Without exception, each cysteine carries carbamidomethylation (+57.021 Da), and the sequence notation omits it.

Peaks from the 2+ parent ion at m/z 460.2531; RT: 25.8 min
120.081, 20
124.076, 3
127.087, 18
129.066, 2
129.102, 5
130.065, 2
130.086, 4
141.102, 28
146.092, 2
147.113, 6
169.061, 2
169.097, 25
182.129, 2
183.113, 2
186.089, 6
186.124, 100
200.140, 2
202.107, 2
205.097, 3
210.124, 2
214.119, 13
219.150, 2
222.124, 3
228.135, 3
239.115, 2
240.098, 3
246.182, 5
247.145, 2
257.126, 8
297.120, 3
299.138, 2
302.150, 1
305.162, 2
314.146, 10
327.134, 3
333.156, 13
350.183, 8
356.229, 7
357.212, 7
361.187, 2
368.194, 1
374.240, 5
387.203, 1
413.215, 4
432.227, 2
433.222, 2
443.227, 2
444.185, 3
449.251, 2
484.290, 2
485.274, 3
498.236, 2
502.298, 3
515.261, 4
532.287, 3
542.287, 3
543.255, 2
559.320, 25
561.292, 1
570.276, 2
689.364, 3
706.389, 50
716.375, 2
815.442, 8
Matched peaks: 120.081: imm F, 129.102: y1-H2O, 130.086: y1-NH3, 147.113: y1, 186.089: internal GQ, 186.124: a2, 200.140: internal QV-CO, 205.097: internal FG, 214.119: b2, 219.150: internal VF-CO, 228.135: internal QV, 246.182: y2, 247.145: internal VF, 257.126: internal QQ, 314.146: internal GQQ, 333.156: internal FGQ, 356.229: y3-H2O, 357.212: y3-NH3, 361.187: b3, 374.240: y3, 413.215: internal GQQV, 432.227: internal VFGQ, 484.290: y4-H2O, 485.274: y4-NH3, 502.298: y4, 559.320: y5, 689.364: y6-NH3, 706.389: y6
ID: NVFGQQVK (0.99)
Elemental formula: C41H66N12O12
Calculated monoisotopic mass: 918.4923 Da
Mass error: -0.7 ppm
Intensity explained: 67%
Cleavages seen: 6 of 7
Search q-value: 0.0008
Precursor neutral mass: 918.492 Da

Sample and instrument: The sample: organism: Clostridium kluyveri-dominated enrichment culture; material: cell pellet; medium: mineral medium. Enzyme used for proteolysis: trypsin. Instrument and fragmentation method: Q Exactive, HCD.